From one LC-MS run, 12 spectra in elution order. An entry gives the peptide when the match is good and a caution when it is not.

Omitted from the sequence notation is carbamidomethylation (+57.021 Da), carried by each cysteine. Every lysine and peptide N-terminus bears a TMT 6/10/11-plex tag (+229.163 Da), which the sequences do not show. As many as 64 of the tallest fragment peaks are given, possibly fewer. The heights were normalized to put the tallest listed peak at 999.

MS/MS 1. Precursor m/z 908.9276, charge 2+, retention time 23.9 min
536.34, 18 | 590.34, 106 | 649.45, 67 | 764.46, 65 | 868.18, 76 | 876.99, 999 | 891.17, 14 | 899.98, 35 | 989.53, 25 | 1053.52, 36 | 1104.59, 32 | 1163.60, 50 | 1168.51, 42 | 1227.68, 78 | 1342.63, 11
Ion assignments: 536.34 -> y2, 649.45 -> y3, 764.46 -> y4, 1227.68 -> y8, 1342.63 -> y9, 590.34 -> b4, 1053.52 -> b8, 1168.51 -> b9, 899.98 -> prec-H2O(2+)
Proposed sequence: SSADSNM[Oxidation]DDICK
Certainty: 90%
PTMs: oxidation on M7; Precursor mass error: +1.2 ppm; Protein's organism: Homo sapiens; Order not fixed by the main ion series: S1-A3, S5-D8, C11-K12

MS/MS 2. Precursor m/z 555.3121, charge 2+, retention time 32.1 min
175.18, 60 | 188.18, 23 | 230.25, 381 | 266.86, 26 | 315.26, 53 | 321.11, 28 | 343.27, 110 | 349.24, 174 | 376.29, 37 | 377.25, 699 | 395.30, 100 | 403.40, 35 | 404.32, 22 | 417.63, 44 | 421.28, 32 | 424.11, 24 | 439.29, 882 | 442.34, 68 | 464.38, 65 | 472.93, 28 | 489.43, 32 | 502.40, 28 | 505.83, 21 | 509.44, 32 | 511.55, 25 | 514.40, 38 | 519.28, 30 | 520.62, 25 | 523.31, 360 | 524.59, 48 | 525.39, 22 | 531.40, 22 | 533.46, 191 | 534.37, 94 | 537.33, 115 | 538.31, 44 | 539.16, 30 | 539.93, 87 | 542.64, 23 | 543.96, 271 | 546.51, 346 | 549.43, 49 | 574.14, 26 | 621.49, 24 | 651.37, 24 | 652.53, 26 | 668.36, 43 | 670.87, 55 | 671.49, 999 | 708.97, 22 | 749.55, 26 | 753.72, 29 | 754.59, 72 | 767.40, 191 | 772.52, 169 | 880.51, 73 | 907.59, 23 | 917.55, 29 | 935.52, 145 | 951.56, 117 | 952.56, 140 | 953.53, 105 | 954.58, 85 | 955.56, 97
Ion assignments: 175.18 -> y1, 439.29 -> y3, 668.36 -> y5, 767.40 -> y6, 343.27 -> b1, 442.34 -> b2, 671.49 -> b4, 772.52 -> b5, 935.52 -> b6, 421.28 -> y3-H2O, 537.33 -> y4-NH3, 651.37 -> y5-NH3, 917.55 -> b6-H2O, 315.26 -> a1, 546.51 -> prec-H2O(2+)
Proposed sequence: IVNDTYR
Certainty: 95%
PTMs: only the fixed ones; Precursor mass error: +1.5 ppm; Protein's organism: Homo sapiens; Order not fixed by the main ion series: N3-D4

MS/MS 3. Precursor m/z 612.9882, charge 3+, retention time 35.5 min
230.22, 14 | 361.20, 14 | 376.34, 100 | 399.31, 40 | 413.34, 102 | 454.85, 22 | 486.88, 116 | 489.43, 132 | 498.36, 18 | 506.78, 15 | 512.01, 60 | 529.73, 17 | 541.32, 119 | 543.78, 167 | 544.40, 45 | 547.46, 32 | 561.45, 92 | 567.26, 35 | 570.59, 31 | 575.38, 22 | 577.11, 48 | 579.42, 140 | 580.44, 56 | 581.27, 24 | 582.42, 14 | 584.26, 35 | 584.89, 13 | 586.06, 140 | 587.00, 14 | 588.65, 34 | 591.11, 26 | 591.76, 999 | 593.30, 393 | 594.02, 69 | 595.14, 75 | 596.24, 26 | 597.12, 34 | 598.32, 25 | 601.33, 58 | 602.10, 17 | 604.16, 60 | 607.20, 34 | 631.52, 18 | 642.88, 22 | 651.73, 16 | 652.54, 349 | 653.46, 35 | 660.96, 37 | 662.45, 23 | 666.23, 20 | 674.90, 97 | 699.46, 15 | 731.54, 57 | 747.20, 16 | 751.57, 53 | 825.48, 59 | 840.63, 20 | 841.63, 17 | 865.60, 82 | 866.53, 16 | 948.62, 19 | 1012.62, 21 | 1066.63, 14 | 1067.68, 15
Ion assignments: 376.34 -> y1, 489.43 -> y2, 652.54 -> y3, 751.57 -> y4, 865.60 -> y5, 1012.62 -> y6, 575.38 -> y7(2+), 825.48 -> b5, 413.34 -> b5(2+), 486.88 -> b6(2+), 543.78 -> b7(2+), 593.30 -> b8(2+), 674.90 -> b9(2+), 731.54 -> b10(2+), 653.46 -> y3 isotope, 866.53 -> y5 isotope
Proposed sequence: NCSPHM[Oxidation]NVYLK
Certainty: 99%
PTMs: oxidation on M6; Precursor mass error: -0.0 ppm; Protein's organism: Homo sapiens; Order not fixed by the main ion series: N1-P4

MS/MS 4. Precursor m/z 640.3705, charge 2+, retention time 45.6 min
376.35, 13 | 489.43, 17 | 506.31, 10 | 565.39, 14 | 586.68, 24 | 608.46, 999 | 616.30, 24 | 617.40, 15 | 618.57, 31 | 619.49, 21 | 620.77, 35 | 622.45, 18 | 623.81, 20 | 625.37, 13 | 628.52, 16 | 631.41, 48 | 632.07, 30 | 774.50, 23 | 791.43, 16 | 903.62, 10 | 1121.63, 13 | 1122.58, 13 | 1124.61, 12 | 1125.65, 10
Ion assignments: 376.35 -> y1, 489.43 -> y2, 618.57 -> y3, 774.50 -> y5, 506.31 -> b2, 791.43 -> b5, 631.41 -> prec-H2O(2+)
Proposed sequence: M[Oxidation]EGVELK
Certainty: 45%
Alternatives: M[Oxidation]EDGLIK, probability 45%
The evidence is split between these peptides.

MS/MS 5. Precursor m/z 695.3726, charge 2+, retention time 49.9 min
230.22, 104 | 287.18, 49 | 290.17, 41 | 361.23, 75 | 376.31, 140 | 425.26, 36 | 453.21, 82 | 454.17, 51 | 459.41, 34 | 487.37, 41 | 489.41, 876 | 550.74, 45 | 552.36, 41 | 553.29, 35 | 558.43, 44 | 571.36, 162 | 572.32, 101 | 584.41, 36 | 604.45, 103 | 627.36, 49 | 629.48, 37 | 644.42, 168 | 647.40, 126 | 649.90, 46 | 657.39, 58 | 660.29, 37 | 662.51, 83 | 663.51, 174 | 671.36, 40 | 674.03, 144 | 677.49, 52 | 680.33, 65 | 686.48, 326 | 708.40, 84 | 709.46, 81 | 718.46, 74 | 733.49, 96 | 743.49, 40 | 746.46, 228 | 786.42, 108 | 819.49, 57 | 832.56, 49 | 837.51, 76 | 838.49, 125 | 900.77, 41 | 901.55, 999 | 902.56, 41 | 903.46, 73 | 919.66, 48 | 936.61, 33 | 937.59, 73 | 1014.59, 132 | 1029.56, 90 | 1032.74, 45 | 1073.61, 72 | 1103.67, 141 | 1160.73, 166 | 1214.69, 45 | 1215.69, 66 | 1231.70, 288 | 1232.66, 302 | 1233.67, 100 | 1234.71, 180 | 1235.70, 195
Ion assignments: 361.23 -> y3, 644.42 -> y6, 743.49 -> y7, 903.46 -> y8, 1073.61 -> y10, 487.37 -> b3, 647.40 -> b4, 746.46 -> b5, 1029.56 -> b8, 1215.69 -> b10, 627.36 -> y6-NH3, 629.48 -> b4-H2O, 459.41 -> a3, 718.46 -> a5, 686.48 -> prec-H2O(2+)
Proposed sequence: SGLCVPGESVR
Certainty: 90%
PTMs: only the fixed ones; Precursor mass error: +1.6 ppm; Protein's organism: Homo sapiens; Order not fixed by the main ion series: G2-L3, P6-E8, S9-V10

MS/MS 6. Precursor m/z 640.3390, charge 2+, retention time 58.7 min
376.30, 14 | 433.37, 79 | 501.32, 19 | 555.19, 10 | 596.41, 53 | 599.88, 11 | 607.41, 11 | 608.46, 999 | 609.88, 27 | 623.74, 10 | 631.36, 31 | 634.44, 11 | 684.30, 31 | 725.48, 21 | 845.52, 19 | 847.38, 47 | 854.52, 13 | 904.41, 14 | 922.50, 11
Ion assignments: 631.36 -> prec-H2O(2+)
Proposed sequence: QMLNELM[Oxidation]R
Certainty: 75%
Alternatives: QM[Oxidation]LNELMR, probability 5%
Same sequence; the site is what is uncertain.
Protein's organism: Homo sapiens

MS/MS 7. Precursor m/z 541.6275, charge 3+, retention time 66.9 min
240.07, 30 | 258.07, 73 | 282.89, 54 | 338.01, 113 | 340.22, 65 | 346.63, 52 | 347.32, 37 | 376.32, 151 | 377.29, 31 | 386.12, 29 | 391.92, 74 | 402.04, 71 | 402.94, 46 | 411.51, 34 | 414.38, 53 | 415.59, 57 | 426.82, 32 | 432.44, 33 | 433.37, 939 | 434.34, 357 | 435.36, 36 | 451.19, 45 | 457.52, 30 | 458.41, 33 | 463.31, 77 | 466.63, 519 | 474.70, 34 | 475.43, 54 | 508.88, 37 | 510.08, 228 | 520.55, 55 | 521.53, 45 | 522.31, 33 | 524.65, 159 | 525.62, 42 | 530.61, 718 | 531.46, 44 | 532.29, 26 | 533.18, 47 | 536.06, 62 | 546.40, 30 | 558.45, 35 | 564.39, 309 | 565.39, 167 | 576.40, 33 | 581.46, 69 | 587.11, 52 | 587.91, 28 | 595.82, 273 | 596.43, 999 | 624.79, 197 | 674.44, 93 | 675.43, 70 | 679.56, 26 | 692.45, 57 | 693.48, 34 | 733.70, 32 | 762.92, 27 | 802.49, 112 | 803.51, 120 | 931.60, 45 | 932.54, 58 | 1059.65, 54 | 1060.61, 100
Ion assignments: 376.32 -> y1, 433.37 -> y2, 564.39 -> y3, 692.45 -> y4, 475.43 -> y6(2+), 414.38 -> b2, 674.44 -> b4, 802.49 -> b5, 466.63 -> b6(2+), 1059.65 -> b7, 530.61 -> b7(2+), 595.82 -> b8(2+), 624.79 -> b9(2+), 546.40 -> y3-H2O, 803.51 -> y5-H2O, 1060.61 -> y7-H2O, 338.01 -> b4(2+) or y4-H2O(2+), 377.29 -> y1 isotope, 434.34 -> y2 isotope
Proposed sequence: LAMEQEQMGK
Certainty: 99%
PTMs: only the fixed ones; Precursor mass error: +2.0 ppm; Protein's organism: Homo sapiens; Order not fixed by the main ion series: L1-A2, M3-E4

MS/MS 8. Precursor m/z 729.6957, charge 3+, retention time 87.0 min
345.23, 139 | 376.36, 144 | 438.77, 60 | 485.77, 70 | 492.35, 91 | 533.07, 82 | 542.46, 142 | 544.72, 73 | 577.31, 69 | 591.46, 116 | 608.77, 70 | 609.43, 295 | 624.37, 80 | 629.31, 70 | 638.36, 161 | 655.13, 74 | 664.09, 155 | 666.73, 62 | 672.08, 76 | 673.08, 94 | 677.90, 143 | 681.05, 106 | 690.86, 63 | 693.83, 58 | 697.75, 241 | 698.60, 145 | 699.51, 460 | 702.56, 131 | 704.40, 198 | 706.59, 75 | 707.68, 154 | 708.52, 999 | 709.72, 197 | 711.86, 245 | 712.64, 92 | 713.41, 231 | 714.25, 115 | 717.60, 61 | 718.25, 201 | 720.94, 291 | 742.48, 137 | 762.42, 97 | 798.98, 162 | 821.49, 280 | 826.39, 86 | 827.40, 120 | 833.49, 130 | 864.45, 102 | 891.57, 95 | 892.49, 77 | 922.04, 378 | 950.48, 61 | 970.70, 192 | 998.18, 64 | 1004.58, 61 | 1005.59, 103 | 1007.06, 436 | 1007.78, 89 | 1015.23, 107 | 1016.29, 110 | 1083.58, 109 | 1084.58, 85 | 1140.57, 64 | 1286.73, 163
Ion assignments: 591.46 -> y5, 704.40 -> y6, 833.49 -> y7, 970.70 -> y8, 485.77 -> y8(2+), 720.94 -> y12(2+), 922.04 -> y15(2+), 345.23 -> b1, 438.77 -> b5(2+), 544.72 -> b7(2+), 609.43 -> b8(2+), 677.90 -> b9(2+), 742.48 -> b10(2+), 798.98 -> b11(2+), 533.07 -> b11(3+), 864.45 -> b12(2+), 1007.06 -> b15(2+), 998.18 -> b15-H2O(2+)
Proposed sequence: DMRDEVLEHELMVADR
Certainty: 99%
PTMs: only the fixed ones; Precursor mass error: -0.5 ppm; Protein's organism: Homo sapiens; Order not fixed by the main ion series: M2-D4, V6-L7, V13-D15

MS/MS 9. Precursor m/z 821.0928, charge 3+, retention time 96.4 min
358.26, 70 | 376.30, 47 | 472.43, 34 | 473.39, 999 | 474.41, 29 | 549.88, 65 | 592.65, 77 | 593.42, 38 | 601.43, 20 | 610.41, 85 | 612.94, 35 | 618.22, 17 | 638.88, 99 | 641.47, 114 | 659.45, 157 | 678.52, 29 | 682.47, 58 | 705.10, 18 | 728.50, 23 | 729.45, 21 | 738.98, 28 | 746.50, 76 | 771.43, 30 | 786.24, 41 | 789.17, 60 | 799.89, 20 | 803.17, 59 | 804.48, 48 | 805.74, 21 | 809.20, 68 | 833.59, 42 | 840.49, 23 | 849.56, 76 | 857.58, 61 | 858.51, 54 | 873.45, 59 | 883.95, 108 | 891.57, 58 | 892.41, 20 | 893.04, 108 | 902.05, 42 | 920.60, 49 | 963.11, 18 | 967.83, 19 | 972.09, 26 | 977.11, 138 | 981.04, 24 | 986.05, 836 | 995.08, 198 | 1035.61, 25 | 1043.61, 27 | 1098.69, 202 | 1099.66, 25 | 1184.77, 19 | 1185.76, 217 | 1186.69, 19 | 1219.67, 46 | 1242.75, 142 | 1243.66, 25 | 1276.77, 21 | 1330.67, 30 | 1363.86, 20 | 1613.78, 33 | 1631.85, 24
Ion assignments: 376.30 -> y1, 473.39 -> y2, 659.45 -> y3, 746.50 -> y4, 833.59 -> y5, 920.60 -> y6, 1035.61 -> y7, 1219.67 -> y9, 610.41 -> y9(2+), 1276.77 -> y10, 638.88 -> y10(2+), 1363.86 -> y11, 682.47 -> y11(2+), 738.98 -> y12(2+), 803.17 -> y13(2+), 358.26 -> b1, 641.47 -> b4, 857.58 -> b6, 1098.69 -> b8, 1185.76 -> b9, 1242.75 -> b10, 771.43 -> b13(2+), 840.49 -> b6-NH3, 612.94 -> b10-H2O(2+), 849.56 -> b15-H2O(2+), 893.04 -> b16-H2O(2+), 986.05 -> b17-H2O(2+), 995.08 -> b17(2+) or y17-H2O(2+), 474.41 -> y2 isotope, 1099.66 -> b8 isotope, 1186.69 -> b9 isotope, 1243.66 -> b10 isotope
Proposed sequence: QPSVSEQLSGPSDSSSWPK
Certainty: 99%
PTMs: only the fixed ones; Precursor mass error: +1.1 ppm; Protein's organism: Homo sapiens; Order not fixed by the main ion series: P2-V4, S5-E6, P11-S12

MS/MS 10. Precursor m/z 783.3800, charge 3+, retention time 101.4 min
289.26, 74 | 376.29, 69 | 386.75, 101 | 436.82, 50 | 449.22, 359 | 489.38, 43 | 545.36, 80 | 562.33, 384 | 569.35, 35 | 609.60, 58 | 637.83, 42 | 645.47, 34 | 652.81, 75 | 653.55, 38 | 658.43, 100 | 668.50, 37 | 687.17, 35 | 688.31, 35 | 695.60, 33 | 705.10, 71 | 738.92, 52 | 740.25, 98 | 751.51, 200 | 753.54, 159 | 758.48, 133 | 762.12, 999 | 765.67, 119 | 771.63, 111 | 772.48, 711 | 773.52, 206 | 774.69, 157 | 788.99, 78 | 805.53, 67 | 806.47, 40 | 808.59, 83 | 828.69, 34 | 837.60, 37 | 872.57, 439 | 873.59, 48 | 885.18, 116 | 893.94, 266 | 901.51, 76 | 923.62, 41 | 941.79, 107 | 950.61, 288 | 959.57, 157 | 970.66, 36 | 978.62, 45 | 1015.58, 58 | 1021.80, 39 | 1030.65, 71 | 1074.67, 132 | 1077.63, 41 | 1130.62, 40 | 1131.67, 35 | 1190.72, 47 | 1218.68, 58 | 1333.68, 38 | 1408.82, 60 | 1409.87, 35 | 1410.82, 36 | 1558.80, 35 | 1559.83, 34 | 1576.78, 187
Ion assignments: 449.22 -> y3, 562.33 -> y4, 772.48 -> y6, 386.75 -> y6(2+), 901.51 -> y7, 1015.58 -> y8, 1130.62 -> y9, 637.83 -> y11(2+), 695.60 -> y12(2+), 738.92 -> y13(2+), 545.36 -> b3, 872.57 -> b6, 959.57 -> b7, 1074.67 -> b8, 1131.67 -> b9, 1218.68 -> b10, 1333.68 -> b11, 1576.78 -> b13, 950.61 -> b16(2+), 1030.65 -> b17(2+), 885.18 -> b15-H2O(2+), 941.79 -> b16-H2O(2+), 658.43 -> b4 or y5-NH3, 873.59 -> b6 isotope
Proposed sequence: SVELDVSDGSDNEPILCNR
Certainty: 99%
PTMs: only the fixed ones; Precursor mass error: +0.7 ppm; Protein's organism: Homo sapiens; Order not fixed by the main ion series: S1-E3, L4-V6, P14-I15, N18-R19

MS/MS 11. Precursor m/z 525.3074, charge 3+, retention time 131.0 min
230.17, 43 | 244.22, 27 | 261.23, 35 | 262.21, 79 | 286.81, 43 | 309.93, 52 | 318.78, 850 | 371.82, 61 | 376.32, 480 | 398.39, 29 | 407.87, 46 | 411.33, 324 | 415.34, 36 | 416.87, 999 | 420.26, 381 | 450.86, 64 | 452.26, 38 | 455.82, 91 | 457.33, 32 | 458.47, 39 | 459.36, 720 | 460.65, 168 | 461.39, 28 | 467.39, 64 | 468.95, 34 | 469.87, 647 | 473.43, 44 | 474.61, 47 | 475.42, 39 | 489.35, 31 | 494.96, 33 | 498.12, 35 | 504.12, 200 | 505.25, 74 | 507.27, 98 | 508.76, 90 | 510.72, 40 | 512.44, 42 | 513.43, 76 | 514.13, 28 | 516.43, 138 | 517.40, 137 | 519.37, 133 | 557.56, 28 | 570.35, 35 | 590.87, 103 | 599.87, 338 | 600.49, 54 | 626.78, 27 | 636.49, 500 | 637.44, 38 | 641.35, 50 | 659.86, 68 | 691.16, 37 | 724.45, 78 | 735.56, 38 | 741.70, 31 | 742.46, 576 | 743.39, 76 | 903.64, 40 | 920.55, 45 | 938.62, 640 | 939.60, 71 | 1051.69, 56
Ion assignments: 376.32 -> y1, 636.49 -> y3, 318.78 -> y3(2+), 735.56 -> y4, 416.87 -> y5(2+), 467.39 -> y6(2+), 641.35 -> b3, 742.46 -> b4, 371.82 -> b4(2+), 420.26 -> b5(2+), 938.62 -> b6, 469.87 -> b6(2+), 1051.69 -> b7, 411.33 -> b5-H2O(2+), 519.37 -> prec-H2O(3+), 637.44 -> y3 isotope, 743.39 -> b4 isotope, 939.60 -> b6 isotope
Proposed sequence: FTYTPVLM[Oxidation]K
Certainty: 99%
PTMs: oxidation on M8; Precursor mass error: +0.8 ppm; Protein's organism: Homo sapiens; Order not fixed by the main ion series: F1-Y3

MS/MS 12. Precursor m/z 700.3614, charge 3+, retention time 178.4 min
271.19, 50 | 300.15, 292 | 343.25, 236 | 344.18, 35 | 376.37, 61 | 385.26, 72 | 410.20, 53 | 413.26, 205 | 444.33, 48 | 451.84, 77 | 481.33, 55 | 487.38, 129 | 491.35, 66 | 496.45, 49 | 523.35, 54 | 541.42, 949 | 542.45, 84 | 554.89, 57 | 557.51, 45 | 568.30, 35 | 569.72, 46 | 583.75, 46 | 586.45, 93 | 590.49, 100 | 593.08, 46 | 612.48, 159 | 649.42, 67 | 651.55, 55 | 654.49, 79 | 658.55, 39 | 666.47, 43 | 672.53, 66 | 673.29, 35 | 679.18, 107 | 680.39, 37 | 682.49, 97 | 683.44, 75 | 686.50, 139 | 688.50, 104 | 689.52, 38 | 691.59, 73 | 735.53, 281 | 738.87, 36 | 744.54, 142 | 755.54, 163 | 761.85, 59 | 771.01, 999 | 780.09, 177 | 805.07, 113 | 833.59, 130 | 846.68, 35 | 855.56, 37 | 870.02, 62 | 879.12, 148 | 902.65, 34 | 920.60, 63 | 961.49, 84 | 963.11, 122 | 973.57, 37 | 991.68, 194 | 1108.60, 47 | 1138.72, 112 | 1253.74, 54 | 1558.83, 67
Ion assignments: 343.25 -> y3, 541.42 -> y5, 271.19 -> y5(2+), 612.48 -> y6, 961.49 -> y9, 481.33 -> y9(2+), 1108.60 -> y10, 554.89 -> y10(2+), 590.49 -> y11(2+), 557.51 -> b3, 686.50 -> b4, 833.59 -> b5, 920.60 -> b6, 991.68 -> b7, 1138.72 -> b8, 1253.74 -> b9, 744.54 -> b11(2+), 1558.83 -> b12, 780.09 -> b12(2+), 963.11 -> b16(2+), 523.35 -> y5-H2O, 682.49 -> y7-NH3, 902.65 -> b6-H2O, 973.57 -> b7-H2O, 735.53 -> b11-H2O(2+), 771.01 -> b12-H2O(2+), 658.55 -> a4, 879.12 -> y16(2+) or b14(2+), 542.45 -> y5 isotope
Proposed sequence: LTLEFSAFDM[Oxidation]SAPTPAR
Certainty: 99%
PTMs: oxidation on M10; Precursor mass error: +0.8 ppm; Protein's organism: Homo sapiens; Order not fixed by the main ion series: L1-L3, M10-S11, P13-T14, P15-A16

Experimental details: Biological source: Homo sapiens. The sample: run type: fraction series; strain: Jurkat; material: cells; health: T-cell acute lymphoblastic leukemia cell line; time: 4 hours; tmt channels: vehicle (DMSO) x3, ALV1 1 µM, ALV2 1 µM; fraction: 16. Cleavage enzyme: trypsin. These are CID spectra acquired on Orbitrap Fusion Lumos. The fragment scans are low resolution (about ±0.5 m/z).